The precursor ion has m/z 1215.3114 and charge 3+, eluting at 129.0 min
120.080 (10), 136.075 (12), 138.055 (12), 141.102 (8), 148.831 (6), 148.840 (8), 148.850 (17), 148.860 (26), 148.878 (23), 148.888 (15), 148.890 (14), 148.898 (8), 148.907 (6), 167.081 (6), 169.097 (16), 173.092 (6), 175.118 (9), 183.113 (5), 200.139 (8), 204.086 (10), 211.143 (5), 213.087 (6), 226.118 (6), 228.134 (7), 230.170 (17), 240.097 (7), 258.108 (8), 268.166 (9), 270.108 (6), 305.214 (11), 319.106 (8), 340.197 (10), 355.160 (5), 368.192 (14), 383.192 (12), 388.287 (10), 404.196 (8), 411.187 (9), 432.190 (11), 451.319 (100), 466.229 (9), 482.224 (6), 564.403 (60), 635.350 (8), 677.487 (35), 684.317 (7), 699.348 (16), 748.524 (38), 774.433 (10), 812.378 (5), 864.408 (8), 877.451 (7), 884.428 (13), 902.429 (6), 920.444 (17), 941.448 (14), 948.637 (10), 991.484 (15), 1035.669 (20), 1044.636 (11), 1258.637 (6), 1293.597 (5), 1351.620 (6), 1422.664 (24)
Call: LGGGM[Oxidation]PGLGQGPPTDAPAVDTAEQVYISSLALLK[TMTpro] (70%); alternatively LGGGMP[Oxidation]GLGQGPPTDAPAVDTAEQVYISSLALLK[TMTpro] (20%)
Too few site-determining ions to place the modification firmly.
Species: Mus musculus; Observed mass: 3642.912 Da
Annotation, taking the likeliest candidate: imm Y = 136.075 | internal AP-CO = 141.102 | internal AP = 169.097 | internal TA = 173.092 | a3 = 200.139 | b3 = 228.134 | internal EQ-H2O = 240.097 | internal EQ = 258.108 | internal PGL = 268.166 | whole tag = 305.214 | internal GGGM[Oxidation] = 319.106 | internal DAPA = 355.160 | b5-CH4SO = 368.192 | internal PAVD = 383.192 | a5 = 404.196 | internal PPTD = 411.187 | b5 = 432.190 | y1 = 451.319 | internal PPTDA = 482.224 | y2 = 564.403 | b8-CH4SO = 635.350 | y3 = 677.487 | b8 = 699.348 | y4 = 748.524 | b11-CH4SO = 877.451 | b10 = 884.428 | b11 = 941.448 | y6 = 948.637 | y7 = 1035.669 | b15 = 1351.620 | b16 = 1422.664

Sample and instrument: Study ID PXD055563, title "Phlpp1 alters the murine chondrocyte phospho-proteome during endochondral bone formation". Sample source (organism): Mus musculus. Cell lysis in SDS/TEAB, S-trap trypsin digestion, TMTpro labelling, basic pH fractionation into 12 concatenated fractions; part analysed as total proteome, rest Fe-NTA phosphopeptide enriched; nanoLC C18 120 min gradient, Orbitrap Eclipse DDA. Sample conditions: material: chondrocytes; extract: total protein (unenriched); fraction: 04. Protein cleavage by trypsin.